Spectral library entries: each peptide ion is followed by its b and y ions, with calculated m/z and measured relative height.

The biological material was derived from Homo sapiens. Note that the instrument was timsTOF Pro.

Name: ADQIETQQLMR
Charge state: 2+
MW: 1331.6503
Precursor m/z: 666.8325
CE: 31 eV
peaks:
[306.16,94] "y2"
[315.13,40] "b3"
[419.24,17] "y3"
[428.21,10] "b4"
[547.30,100] "y4"
[557.26,30] "b5"
[658.30,27] "b6"
[675.36,62] "y5"
[776.41,76] "y6"
[786.36,31] "b7"
[905.45,100] "y7"
[914.42,17] "b8"
[1018.53,63] "y8"
[1027.51,21] "b9"
[1146.59,24] "y9"
[1158.55,28] "b10"

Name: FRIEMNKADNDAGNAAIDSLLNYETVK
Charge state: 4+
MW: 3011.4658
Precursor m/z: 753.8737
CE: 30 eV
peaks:
[703.33,30] "b12^2"
[753.38,43] "y6"
[824.38,52] "b15^2"
[859.90,60] "b16^2"
[916.44,82] "b17^2"
[954.47,24] "y18^2"
[973.95,100] "b18^2"
[1011.98,58] "y19^2"
[1017.47,46] "b19^2"

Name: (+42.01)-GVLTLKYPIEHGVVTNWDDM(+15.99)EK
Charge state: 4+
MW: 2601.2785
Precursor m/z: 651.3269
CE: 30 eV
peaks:
[312.19,24] "b3"
[420.17,23] "y6^2"
[423.19,49] "y3"
[477.19,37] "y7^2"
[538.22,100] "y4"
[653.24,54] "y5"
[654.42,24] "b6"
[725.41,6] "b13^2"
[774.94,67] "b14^2"
[817.48,22] "b7"
[825.47,37] "b15^2"
[839.32,37] "y6"
[882.49,3] "b16^2"
[953.37,16] "y7"

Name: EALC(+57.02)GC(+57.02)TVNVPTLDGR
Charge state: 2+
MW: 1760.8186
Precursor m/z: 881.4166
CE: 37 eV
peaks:
[201.09,24] "b2"
[232.14,20] "y2"
[314.17,12] "b3"
[347.17,3] "y3"
[460.25,15] "y4"
[474.20,21] "b4"
[531.22,12] "b5"
[561.30,12] "y5"
[658.35,100] "y6"
[691.25,12] "b6"
[757.42,18] "y7"
[792.30,21] "b7"
[871.46,31] "y8"
[891.37,9] "b8"
[970.53,6] "y9"
[1005.41,8] "b9"
[1071.58,17] "y10"
[1104.48,26] "b10"
[1231.61,12] "y11"
[1288.63,7] "y12"
[1415.67,12] "b13"
[1448.66,8] "y13"
[1530.69,7] "b14"

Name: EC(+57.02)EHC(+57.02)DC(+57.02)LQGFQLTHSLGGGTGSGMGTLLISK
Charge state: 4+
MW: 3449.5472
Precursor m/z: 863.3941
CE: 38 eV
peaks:
[234.14,45] "y2"
[290.08,61] "b2"
[347.23,37] "y3"
[416.12,35] "b6^2"
[431.76,26] "y8^2"
[460.27,32] "y9^2"
[460.31,37] "y4"
[496.14,29] "b7^2"
[503.78,30] "y10^2"
[532.29,32] "y11^2"
[552.68,70] "b8^2"
[556.18,36] "b4"
[573.40,31] "y5"
[582.82,22] "y12^2"
[616.71,45] "b9^2"
[645.22,51] "b10^2"
[668.35,31] "y15^2"
[674.44,27] "y6"
[716.21,16] "b5"
[718.76,37] "b11^2"
[731.47,100] "y7"
[782.78,39] "b12^2"
[831.24,21] "b6"
[839.33,70] "b13^2"
[862.51,37] "y8"
[887.46,65] "y19^2"
[919.53,90] "y9"
[958.38,16] "b15^2"
[991.27,19] "b7"
[1001.90,28] "b16^2"
[1006.56,14] "y10"
[1058.44,22] "b17^2"
[1063.58,41] "y11"
[1081.57,17] "y22^2"
[1086.95,22] "b18^2"
[1104.35,29] "b8"
[1110.08,24] "y23^2"
[1143.97,25] "b20^2"
[1164.63,8] "y12"
[1174.11,14] "y24^2"
[1194.49,34] "b21^2"
[1223.00,22] "b22^2"
[1232.41,17] "b9"
[1266.52,24] "b23^2"
[1289.43,14] "b10"
[1295.03,27] "b24^2"
[1335.69,7] "y15"